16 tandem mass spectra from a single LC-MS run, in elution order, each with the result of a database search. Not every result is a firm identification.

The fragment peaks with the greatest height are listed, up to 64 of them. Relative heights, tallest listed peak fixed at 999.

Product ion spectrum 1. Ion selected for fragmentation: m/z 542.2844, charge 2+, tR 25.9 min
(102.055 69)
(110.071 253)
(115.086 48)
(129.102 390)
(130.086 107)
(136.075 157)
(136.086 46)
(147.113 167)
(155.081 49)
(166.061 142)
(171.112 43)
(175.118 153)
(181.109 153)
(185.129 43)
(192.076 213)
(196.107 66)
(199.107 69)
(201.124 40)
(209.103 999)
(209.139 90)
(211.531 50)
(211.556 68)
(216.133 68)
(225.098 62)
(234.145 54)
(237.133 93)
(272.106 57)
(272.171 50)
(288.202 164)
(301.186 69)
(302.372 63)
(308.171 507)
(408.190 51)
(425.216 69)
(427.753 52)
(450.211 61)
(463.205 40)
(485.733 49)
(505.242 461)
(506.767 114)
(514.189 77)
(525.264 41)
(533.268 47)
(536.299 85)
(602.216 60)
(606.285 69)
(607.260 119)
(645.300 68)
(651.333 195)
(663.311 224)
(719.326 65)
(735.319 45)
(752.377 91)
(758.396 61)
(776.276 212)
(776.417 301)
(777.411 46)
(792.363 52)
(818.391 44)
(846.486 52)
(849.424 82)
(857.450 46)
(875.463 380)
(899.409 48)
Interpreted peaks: Imm-H (110.071); y1-H2O (129.102); y1-NH3 (130.086); y1 (147.113); int IG (171.112); a2 (181.109); int TP (199.107); b2 (209.103); int HV-CO (209.139); y2-H2O (216.133); y2 (234.145); int HV (237.133); int PC(+71.04) (272.106); b3 (308.171); y3 (408.190); y4 (505.242); y9^2+ (506.767); y5 (606.285); y6-H2O (645.300); y6 (663.311); y8-H2O (857.450); y8 (875.463)
Plausible peptides:
* AHVIGTPC(+71.04)SK | highly likely
Error: -0.0 ppm
Source protein: Oligodendrocyte-myelin glycoprotein (Omg, Q63912)
Residues: 247-256
Protein's organism: Mus musculus

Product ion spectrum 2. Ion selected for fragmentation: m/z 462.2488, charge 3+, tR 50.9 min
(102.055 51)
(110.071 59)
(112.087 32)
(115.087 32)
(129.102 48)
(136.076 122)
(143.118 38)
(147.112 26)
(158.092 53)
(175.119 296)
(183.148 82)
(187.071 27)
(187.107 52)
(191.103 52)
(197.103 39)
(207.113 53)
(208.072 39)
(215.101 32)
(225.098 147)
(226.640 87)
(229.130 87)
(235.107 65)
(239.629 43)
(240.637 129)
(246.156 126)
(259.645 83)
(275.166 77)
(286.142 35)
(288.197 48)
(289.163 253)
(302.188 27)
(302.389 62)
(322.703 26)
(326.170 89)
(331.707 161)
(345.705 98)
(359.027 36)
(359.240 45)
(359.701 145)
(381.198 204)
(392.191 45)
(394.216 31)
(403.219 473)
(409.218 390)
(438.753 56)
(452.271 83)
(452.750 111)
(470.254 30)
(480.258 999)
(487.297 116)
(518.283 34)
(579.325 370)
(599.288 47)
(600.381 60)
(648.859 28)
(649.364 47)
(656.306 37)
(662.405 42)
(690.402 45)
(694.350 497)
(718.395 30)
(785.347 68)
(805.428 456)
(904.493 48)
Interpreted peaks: Imm-H (110.071); Imm-R-NH3 (112.087); Imm-Y (136.076); y1-NH3 (158.092); y1 (175.119); int DV-CO (187.107); b3^2+ (191.103); a2 (197.103); int AY-CO (207.113); int DV (215.101); b2 (225.098); y2-NH3 (229.130); int AY (235.107); b4^2+ (240.637); y2 (246.156); int DVA (286.142); b5^2+ (289.163); int PLD (326.170); b6^2+ (345.705); b3 (381.198); y3-NH3 (392.191); b7-H2O^2+ (394.216); b7^2+ (403.219); y3 (409.218); b8^2+ (452.750); y5 (579.325); y11^2+ (648.859); y11^2+ iso1 (649.364); a6 (662.405); b6 (690.402); y6 (694.350); b7 (805.428); b8 (904.493)
Plausible peptides:
* SHRVPLDVAYAR at M+1 | highly likely

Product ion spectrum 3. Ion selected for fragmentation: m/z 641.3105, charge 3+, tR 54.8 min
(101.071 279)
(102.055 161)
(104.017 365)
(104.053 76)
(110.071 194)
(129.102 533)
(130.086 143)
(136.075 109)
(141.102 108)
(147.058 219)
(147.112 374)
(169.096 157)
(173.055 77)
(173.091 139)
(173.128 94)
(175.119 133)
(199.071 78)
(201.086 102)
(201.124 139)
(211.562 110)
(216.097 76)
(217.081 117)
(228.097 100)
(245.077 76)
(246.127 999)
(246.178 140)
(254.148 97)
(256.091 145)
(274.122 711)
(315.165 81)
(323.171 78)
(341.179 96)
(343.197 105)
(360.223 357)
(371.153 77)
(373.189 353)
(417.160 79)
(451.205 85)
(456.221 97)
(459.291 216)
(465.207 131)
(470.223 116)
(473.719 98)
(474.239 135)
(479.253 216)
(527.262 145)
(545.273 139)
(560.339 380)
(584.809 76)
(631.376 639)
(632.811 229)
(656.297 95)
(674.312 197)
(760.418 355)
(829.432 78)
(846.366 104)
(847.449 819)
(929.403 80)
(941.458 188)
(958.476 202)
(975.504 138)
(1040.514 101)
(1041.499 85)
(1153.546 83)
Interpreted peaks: Imm-Q (101.071); Imm-E (102.055); y1-H2O (129.102); y1-NH3 (130.086); a1 (147.058); y1 (147.112); int DG (173.055); int TA (173.091); int VT-CO (173.128); int SE-H2O (199.071); int AE (201.086); int VT (201.124); int QS (216.097); int SE (217.081); int ED (245.077); a2 (246.127); y2 (246.178); b2 (274.122); int TVN (315.165); y3-NH3 (343.197); y3 (360.223); b3 (373.189); int TAED (417.160); b4-H2O (456.221); y4 (459.291); b4 (474.239); y9-H2O^2+ (479.253); b5-H2O (527.262); b5 (545.273); y5 (560.339); y6 (631.376); b6 (674.312); y7 (760.418); y8-H2O (829.432); b8 (846.366); y8 (847.449); b9-H2O (929.403); y9-NH3 (958.476); y9 (975.504)
Plausible peptides:
* C(+71.04)VVTAEDGTQSEATVNVK | more likely than not

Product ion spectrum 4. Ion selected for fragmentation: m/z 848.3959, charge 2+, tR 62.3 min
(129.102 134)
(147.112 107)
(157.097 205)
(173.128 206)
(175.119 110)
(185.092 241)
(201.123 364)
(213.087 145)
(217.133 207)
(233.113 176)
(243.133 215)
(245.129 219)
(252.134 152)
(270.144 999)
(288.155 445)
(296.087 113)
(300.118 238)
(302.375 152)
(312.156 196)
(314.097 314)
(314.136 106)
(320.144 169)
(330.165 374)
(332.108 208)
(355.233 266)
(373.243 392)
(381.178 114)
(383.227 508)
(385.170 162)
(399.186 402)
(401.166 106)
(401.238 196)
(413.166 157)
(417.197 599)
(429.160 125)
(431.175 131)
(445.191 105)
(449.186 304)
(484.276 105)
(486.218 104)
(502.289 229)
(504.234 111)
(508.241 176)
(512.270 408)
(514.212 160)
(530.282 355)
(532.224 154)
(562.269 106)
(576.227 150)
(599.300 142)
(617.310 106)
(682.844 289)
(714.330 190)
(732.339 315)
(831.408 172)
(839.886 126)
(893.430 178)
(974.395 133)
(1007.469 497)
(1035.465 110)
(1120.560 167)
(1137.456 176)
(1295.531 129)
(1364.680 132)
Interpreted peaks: y1 (175.119); b3-H2O (314.097); b3 (332.108); a4 (401.166); b4 (429.160); y9^2+ (504.234); b5 (576.227); y12^2+ (682.844); prec-NH3^2+ (839.886); y8 (893.430); y9 (1007.469); y10 (1120.560); y12 (1364.680)
Plausible peptides:
* ES(+27.99)SPFINSTDTEKGR | less likely
* ESS(+27.99)PFINSTDTEKGR | less likely
* (+27.99)-ESSPFINSTDTEKGR | less likely

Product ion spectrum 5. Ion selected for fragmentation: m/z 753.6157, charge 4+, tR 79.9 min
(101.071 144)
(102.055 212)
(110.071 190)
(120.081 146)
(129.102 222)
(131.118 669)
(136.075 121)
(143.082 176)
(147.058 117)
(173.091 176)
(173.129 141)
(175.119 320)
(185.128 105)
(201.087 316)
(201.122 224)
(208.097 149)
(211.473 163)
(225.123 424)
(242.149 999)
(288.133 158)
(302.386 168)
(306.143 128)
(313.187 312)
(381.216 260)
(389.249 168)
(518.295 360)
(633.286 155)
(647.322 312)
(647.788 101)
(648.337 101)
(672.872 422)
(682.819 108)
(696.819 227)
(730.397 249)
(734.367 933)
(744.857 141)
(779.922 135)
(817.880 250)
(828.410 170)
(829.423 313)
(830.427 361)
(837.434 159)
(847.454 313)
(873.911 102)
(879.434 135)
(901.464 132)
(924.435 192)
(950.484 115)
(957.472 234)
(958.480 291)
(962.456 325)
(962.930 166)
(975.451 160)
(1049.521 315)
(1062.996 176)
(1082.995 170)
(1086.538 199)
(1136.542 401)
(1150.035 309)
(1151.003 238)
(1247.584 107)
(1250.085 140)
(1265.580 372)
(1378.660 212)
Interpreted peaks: Imm-Q (101.071); Imm-E (102.055); Imm-H (110.071); int AA (143.082); int AE-CO (173.091); int SL-CO (173.129); y1 (175.119); int AE (201.087); int SL (201.122); b2-NH3 (225.123); b2 (242.149); int LC(+71.04) (288.133); b3 (313.187); y3 (389.249); y4 (518.295); y11^2+ (633.286); y5 (647.322); y6 (734.367); y7-H2O (829.423); y7-NH3 (830.427); y7 (847.454); b16^2+ (873.911); y8 (962.456); y17-NH3^2+ (975.451); y9 (1049.521); y19^2+ (1062.996); b20^2+ (1082.995); y10 (1136.542); y20^2+ (1150.035); b23^2+ (1247.584); y22^2+ (1250.085); y11 (1265.580); y12 (1378.660)
Plausible peptides:
* LQAAESLC(+71.04)SAQHSHVIESSDLSEETIR | highly likely
Error: +1.2 ppm

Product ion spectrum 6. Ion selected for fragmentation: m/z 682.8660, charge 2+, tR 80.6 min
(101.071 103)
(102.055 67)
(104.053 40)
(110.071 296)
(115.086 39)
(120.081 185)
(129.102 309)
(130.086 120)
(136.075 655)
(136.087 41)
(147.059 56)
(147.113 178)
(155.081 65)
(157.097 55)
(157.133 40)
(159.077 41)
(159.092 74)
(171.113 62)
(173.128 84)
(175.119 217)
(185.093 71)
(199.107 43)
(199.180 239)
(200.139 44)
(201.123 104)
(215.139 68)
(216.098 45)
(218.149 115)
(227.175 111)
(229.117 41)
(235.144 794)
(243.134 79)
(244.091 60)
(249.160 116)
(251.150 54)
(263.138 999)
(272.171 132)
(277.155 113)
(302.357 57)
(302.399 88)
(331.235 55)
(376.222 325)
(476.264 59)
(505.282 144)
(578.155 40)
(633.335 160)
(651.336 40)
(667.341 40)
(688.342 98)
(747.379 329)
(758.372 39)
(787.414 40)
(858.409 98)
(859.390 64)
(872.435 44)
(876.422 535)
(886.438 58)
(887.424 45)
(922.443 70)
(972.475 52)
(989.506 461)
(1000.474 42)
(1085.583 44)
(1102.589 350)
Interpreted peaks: Imm-E (102.055); y1-H2O (129.102); y1-NH3 (130.086); Imm-Y (136.075); y1 (147.113); int LL-CO (199.180); y2-H2O (200.139); y2-NH3 (201.123); int LE-CO (215.139); int EN-CO (216.098); y2 (218.149); int LL (227.175); a2 (235.144); int LE (243.134); int EN (244.091); int YL-CO (249.160); b2 (263.138); int YL (277.155); y3 (331.235); b3 (376.222); y4 (505.282); y6 (633.335); y7 (747.379); y8-H2O (858.409); y8-NH3 (859.390); y8 (876.422); y9-NH3 (972.475); y9 (989.506); y10 (1102.589)
Plausible peptides:
* VYLLENGAC(+71.04)IAK | more likely than not

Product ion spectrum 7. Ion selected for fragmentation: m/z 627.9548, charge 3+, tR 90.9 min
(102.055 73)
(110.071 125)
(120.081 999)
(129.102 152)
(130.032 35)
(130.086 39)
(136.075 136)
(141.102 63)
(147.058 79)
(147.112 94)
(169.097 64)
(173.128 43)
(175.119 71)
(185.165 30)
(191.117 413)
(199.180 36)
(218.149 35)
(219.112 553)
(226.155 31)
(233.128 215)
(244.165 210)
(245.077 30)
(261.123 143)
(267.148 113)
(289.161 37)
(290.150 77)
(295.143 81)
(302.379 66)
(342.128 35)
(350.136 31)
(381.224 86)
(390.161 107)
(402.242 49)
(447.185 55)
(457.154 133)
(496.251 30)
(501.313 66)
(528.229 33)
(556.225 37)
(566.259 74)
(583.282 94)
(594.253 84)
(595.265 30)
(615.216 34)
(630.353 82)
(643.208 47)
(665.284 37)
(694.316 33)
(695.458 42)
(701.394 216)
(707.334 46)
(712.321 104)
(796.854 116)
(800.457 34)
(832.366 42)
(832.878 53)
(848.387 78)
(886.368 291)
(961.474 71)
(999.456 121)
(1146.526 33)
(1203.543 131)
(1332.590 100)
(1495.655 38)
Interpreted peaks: Imm-E (102.055); Imm-H (110.071); Imm-F (120.081); y1-H2O (129.102); y1-NH3 (130.086); Imm-Y (136.075); int AP-CO (141.102); y1 (147.112); int AP (169.097); y3^2+ (191.117); b2 (219.112); y2-H2O (226.155); int PY-CO (233.128); y2 (244.165); int PY (261.123); b3 (290.150); int YEG (350.136); y3 (381.224); int PYE (390.161); int PYEG (447.185); y4 (496.251); y5-NH3 (566.259); y5 (583.282); int PYEGF (594.253); int PYEGF iso1 (595.265); y6-H2O (694.316); int PYEGFI (707.334); y6 (712.321); y13^2+ (796.854); y14^2+ (832.366); y14^2+ iso1 (832.878); y7 (886.368); y8 (999.456); y9 (1146.526); y10 (1203.543); y11 (1332.590); y12 (1495.655)
Plausible peptides:
* FAAPYEGFIC(+71.04)ESDHPK | highly likely
Error: +1.2 ppm

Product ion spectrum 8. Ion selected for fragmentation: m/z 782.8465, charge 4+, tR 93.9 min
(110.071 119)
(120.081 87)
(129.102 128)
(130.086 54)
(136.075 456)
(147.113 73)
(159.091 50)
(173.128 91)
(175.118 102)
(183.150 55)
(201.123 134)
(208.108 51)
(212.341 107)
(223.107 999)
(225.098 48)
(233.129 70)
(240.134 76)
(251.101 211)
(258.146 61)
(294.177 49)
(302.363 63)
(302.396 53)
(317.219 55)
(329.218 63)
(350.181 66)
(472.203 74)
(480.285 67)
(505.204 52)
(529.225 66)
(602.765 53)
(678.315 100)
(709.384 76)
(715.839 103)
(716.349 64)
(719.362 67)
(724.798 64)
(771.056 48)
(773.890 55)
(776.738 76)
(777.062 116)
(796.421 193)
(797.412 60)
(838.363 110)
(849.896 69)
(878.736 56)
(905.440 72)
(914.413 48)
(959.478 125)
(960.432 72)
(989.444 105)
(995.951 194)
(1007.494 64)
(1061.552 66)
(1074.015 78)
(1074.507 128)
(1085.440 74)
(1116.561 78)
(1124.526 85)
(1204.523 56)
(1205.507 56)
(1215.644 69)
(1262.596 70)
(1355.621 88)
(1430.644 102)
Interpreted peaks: nothing assigned
Plausible peptides: unassigned

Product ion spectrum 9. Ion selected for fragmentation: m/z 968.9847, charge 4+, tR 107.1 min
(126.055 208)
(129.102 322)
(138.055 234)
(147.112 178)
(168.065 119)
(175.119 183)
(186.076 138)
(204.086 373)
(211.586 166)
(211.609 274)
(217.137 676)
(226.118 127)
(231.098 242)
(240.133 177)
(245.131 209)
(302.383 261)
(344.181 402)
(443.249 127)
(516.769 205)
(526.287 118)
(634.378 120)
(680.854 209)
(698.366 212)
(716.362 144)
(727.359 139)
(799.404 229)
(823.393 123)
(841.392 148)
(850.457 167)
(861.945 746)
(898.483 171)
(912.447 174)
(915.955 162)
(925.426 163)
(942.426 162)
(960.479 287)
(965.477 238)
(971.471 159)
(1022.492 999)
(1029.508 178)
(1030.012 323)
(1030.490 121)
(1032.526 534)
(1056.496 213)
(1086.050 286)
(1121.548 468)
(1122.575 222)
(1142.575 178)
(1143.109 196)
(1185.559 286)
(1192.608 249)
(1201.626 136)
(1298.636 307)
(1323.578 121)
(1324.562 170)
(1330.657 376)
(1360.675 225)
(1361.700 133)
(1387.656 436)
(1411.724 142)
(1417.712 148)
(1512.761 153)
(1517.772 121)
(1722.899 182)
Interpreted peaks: y1-H2O (129.102); y1 (147.112); int AGP (226.118); b2 (231.098); int PAA (240.133); b3 (344.181); b4 (443.249); y6 (634.378); y14^2+ (680.854); b7-H2O (698.366); b7 (716.362); b8-H2O (799.404); y8 (850.457); b9-H2O (898.483); y20^2+ (925.426); y9 (965.477); y10 (1022.492); y11 (1121.548); y12 (1192.608); y14 (1360.675); y14 iso1 (1361.700); y15 (1417.712)
Plausible peptides:
* TELVSSVTVAPVTSENVNPVC(+57.02)SGGAGPAAVGN(+0.98)SETLSSVK | highly likely
Error: +2.6 ppm
Source protein: G protein-regulated inducer of neurite outgrowth 1 (Gprin1, Q3UNH4)
Residues: 263-302
Protein's organism: Mus musculus

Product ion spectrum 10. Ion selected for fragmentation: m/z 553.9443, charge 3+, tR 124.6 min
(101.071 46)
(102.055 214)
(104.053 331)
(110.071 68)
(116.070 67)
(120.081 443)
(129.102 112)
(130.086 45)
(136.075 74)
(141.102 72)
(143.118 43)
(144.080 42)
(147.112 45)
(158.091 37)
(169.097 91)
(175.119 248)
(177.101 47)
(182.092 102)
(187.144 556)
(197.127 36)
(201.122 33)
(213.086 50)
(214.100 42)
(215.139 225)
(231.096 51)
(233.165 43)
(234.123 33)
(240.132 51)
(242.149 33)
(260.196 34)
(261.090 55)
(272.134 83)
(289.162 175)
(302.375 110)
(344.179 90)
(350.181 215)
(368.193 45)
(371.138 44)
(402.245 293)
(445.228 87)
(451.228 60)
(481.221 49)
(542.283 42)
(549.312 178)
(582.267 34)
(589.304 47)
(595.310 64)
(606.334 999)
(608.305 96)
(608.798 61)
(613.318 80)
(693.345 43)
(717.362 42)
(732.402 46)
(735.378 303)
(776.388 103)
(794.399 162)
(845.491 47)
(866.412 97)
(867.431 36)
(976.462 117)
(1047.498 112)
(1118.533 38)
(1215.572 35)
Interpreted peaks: nothing assigned
Plausible peptides: no reliable match

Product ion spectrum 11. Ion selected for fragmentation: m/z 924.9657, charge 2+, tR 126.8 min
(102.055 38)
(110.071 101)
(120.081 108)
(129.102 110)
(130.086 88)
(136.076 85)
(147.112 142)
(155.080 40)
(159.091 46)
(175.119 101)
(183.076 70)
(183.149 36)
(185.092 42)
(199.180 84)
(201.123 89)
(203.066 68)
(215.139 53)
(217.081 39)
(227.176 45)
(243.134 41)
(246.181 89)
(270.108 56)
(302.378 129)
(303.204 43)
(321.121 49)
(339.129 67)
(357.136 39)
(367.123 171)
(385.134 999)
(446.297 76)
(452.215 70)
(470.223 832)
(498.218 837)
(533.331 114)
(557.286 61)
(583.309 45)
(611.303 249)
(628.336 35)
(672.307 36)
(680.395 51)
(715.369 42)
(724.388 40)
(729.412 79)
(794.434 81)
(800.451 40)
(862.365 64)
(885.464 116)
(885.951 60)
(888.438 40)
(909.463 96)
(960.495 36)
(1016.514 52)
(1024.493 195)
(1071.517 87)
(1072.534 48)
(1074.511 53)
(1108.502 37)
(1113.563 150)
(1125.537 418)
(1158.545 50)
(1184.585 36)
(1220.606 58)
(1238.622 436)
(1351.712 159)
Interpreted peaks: a1 (102.055); Imm-F (120.081); y1-H2O (129.102); y1-NH3 (130.086); y1 (147.112); b2-H2O (183.076); int II-CO (199.180); int SI (201.123); int LT (215.139); int TD (217.081); int II (227.176); y2 (246.181); b3-H2O (270.108); a4 (357.136); b4-H2O (367.123); b4 (385.134); y4 (446.297); a5 (470.223); b5 (498.218); y5 (533.331); a6 (583.309); b6 (611.303); y6 (680.395); b7 (724.388); y7 (794.434); y8 (909.463); y9 (1024.493); y10-NH3 (1108.502); y10 (1125.537); y11-H2O (1220.606); y11 (1238.622); y12 (1351.712)
Plausible peptides:
* EASD(-18.01)IILTDDNFSSIVK | about even
* EAS(-18.01)DIILTDDNFSSIVK | less likely
* E(-18.01)ASDIILTDDNFSSIVK | less likely

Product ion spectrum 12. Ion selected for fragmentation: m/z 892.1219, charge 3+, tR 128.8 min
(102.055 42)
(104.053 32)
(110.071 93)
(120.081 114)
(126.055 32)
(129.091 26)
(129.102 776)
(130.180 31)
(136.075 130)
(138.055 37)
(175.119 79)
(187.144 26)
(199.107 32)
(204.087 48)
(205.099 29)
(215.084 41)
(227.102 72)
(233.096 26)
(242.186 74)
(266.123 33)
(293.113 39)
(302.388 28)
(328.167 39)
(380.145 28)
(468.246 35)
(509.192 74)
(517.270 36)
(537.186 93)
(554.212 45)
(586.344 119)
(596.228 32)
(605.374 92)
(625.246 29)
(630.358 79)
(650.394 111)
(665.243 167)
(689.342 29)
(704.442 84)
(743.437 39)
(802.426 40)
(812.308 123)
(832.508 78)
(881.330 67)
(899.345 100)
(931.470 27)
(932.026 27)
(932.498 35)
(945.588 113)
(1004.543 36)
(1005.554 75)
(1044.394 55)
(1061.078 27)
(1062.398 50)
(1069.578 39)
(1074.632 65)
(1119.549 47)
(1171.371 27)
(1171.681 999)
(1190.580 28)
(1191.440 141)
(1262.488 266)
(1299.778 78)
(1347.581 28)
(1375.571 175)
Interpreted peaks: Imm-E (102.055); Imm-H (110.071); Imm-F (120.081); Imm-Y (136.075); y1 (175.119); int PE-CO (199.107); int PE (227.102); int LK (242.186); int QH (266.123); int YE (293.113); int SYE (380.145); int PELQ (468.246); b4-NH3 (537.186); b4 (554.212); y10^2+ (586.344); b9^2+ (596.228); y5 (605.374); y11^2+ (650.394); b5 (665.243); y6 (704.442); b6 (812.308); y7 (832.508); b7-H2O (881.330); b7 (899.345); y16^2+ (932.026); y8 (945.588); y17^2+ (1005.554); b8-H2O (1044.394); y18^2+ (1061.078); b8 (1062.398); y9 (1074.632); y10 (1171.681); b9 (1191.440); b10 (1262.488); y11 (1299.778); a11 (1347.581); b11 (1375.571)
Plausible peptides:
* C(+57.02)QQHQ(-17.03)FSYEALKPELQVGLFLR | about even
* C(+57.02)Q(-17.03)QHQFSYEALKPELQVGLFLR | less likely
* C(+57.02)QQ(-17.03)HQFSYEALKPELQVGLFLR | less likely

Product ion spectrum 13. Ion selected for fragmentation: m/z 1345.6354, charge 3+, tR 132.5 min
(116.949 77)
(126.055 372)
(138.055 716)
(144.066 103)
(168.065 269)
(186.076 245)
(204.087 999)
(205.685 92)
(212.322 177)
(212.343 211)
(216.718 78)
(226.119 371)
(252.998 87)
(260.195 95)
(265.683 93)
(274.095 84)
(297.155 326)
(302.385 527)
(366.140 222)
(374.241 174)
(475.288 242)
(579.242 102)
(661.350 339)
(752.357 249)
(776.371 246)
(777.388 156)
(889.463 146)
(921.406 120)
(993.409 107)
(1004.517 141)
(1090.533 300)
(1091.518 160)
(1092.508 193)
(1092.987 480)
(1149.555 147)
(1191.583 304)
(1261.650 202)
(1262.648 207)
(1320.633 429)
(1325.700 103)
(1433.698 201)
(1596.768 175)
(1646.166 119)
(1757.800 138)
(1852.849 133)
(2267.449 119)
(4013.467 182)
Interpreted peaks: y2 (260.195); int PQA (297.155); y3 (374.241); y4 (475.288); y6 (661.350); b7 (752.357); y7 (776.371); y8 (889.463); y10 (1090.533); y19^2+ (1092.508); y11 (1191.583); b12 (1261.650); b12 iso1 (1262.648); y12 (1320.633); y13 (1433.698); y14 (1596.768)
Plausible peptides:
* VTN(+0.98)GEHLPADLLSLSSSEPQAMC(+57.02)YIETSNLDGETNLK | highly likely
Error: +1.8 ppm
Source protein: Phospholipid-transporting ATPase IA (Atp8a1, P70704)
Residues: 159-195
Protein's organism: Mus musculus

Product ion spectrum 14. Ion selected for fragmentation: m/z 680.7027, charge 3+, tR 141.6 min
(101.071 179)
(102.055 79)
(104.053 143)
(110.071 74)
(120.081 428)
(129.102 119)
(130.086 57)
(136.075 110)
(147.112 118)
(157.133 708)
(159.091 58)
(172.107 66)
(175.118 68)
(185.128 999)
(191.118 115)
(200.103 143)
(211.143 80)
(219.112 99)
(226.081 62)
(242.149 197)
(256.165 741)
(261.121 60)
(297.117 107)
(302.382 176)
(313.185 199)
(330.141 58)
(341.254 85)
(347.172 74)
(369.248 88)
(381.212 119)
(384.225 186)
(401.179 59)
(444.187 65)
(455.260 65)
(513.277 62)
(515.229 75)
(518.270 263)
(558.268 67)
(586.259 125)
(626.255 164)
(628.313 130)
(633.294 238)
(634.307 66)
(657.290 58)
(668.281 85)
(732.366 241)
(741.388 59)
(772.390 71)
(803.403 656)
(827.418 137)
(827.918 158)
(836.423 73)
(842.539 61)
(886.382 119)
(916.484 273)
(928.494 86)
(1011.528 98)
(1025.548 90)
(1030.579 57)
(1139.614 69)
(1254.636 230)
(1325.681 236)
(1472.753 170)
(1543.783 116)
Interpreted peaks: Imm-Q (101.071); Imm-H (110.071); Imm-F (120.081); y1-H2O (129.102); y1-NH3 (130.086); Imm-Y (136.075); y1 (147.112); a2 (157.133); int QA-CO (172.107); b2 (185.128); int AF-CO (191.118); int QA (200.103); int AF (219.112); int D(-18.01)Q (226.081); int LQ (242.149); b3 (256.165); int AD(-18.01)Q (297.117); int ALQ (313.185); a4 (341.254); int QAF (347.172); b4 (369.248); y3 (381.212); int AALQ (384.225); int FAD(-18.01)Q (444.187); int VDHY (515.229); y4 (518.270); y5 (633.294); y5 iso1 (634.307); y6 (732.366); y14^2+ (772.390); y7 (803.403); y15-H2O^2+ (827.418); y15-NH3^2+ (827.918); y15^2+ (836.423); y8 (916.484); y17^2+ (928.494); b10 (1011.528); y10-H2O (1139.614); y11 (1254.636); y12 (1325.681); y13 (1472.753); y14 (1543.783)
Plausible peptides:
* IAALQAFAD(-18.01)QLIAVDHYAK | more likely than not

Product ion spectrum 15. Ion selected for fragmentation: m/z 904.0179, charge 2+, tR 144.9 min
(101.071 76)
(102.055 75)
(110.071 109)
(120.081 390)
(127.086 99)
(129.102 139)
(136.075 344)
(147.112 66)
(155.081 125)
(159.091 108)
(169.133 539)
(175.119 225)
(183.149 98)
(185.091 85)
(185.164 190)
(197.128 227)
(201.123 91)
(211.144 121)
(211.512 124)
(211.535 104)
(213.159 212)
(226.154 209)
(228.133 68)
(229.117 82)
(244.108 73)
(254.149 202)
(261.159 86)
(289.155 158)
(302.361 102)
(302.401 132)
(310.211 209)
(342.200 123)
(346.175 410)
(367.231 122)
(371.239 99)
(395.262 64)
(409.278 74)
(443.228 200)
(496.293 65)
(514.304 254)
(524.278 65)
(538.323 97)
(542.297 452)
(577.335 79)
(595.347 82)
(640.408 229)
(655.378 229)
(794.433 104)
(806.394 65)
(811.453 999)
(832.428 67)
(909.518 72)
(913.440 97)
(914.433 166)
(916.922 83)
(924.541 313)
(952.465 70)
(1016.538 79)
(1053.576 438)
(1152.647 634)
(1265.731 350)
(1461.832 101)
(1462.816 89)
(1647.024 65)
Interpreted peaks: Imm-E (102.055); Imm-H (110.071); Imm-F (120.081); int GP-CO (127.086); int GP (155.081); int PV-CO (169.133); y1 (175.119); int IP-CO (183.149); int VI-CO (185.164); int PV (197.128); int VE-CO (201.123); int IP (211.144); int VI (213.159); int VE (229.117); int GPV (254.149); a2 (261.159); b2 (289.155); int PVI (310.211); int IVE (342.200); b3 (346.175); int LGPV (367.231); int PVIV (409.278); b4 (443.228); a5 (514.304); b5-H2O (524.278); int PVIVE (538.323); b5 (542.297); y5 (577.335); b6 (655.378); y7-NH3 (794.433); y7 (811.453); y8 (924.541); y9 (1053.576); y10 (1152.647); y11 (1265.731); y13 (1461.832); y13 iso1 (1462.816)
Plausible peptides:
* (+27.99)-FLGPVIVEIPHFAALR | highly likely
Error: +1.1 ppm

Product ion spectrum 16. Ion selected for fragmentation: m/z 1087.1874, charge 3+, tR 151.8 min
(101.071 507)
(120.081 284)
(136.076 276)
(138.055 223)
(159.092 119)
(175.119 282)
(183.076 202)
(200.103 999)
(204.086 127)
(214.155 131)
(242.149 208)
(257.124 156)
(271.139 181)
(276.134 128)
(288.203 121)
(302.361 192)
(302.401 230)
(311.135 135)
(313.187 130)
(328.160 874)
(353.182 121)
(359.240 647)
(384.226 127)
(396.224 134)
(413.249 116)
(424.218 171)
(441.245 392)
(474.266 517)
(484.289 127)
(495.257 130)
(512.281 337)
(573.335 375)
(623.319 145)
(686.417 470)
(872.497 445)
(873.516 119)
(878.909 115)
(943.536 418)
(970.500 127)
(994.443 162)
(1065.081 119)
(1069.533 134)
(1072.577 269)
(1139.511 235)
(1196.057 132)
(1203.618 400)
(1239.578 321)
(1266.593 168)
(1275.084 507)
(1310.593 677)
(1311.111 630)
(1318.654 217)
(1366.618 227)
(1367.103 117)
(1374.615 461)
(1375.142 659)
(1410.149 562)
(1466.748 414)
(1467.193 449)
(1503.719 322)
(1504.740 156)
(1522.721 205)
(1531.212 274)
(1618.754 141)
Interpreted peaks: Imm-Q (101.071); Imm-F (120.081); Imm-Y (136.076); Imm-W (159.092); y1 (175.119); b2-NH3 (183.076); b2 (200.103); int QL-CO (214.155); int QL (242.149); int QQ (257.124); int AQA (271.139); int QF (276.134); y2 (288.203); b3-NH3 (311.135); int QLA (313.187); b3 (328.160); y3 (359.240); int LAQA (384.226); a4 (413.249); b4-NH3 (424.218); b4 (441.245); y4 (474.266); a5 (484.289); b5-NH3 (495.257); b5 (512.281); y5 (573.335); b6-NH3 (623.319); y6 (686.417); y7 (872.497); y8 (943.536); y9 (1072.577); y19^2+ (1139.511); y20^2+ (1196.057); y10 (1203.618); y21^2+ (1239.578); y22^2+ (1275.084); y11 (1318.654); y25^2+ (1410.149); y13 (1503.719); y13 iso1 (1504.740)
Plausible peptides:
* AQQLAQAASLYQFQADANDMEAWLVDALR, carrying a sodium ion in place of a proton (+21.982 Da) at an undetermined site | highly likely
Source protein: Spectrin beta chain (Sptbn2, Q68FG2)
Residues: 740-768
Protein's organism: Mus musculus

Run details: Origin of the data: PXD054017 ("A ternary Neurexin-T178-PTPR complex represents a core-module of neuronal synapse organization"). The study's record names Mus musculus and Rattus norvegicus. Sample details: material: brain membrane fraction; treatment: none (input membranes); method: Q Exactive HF-X, HCD top25. Peptides were generated by digestion with trypsin. The spectra were recorded with HCD fragmentation.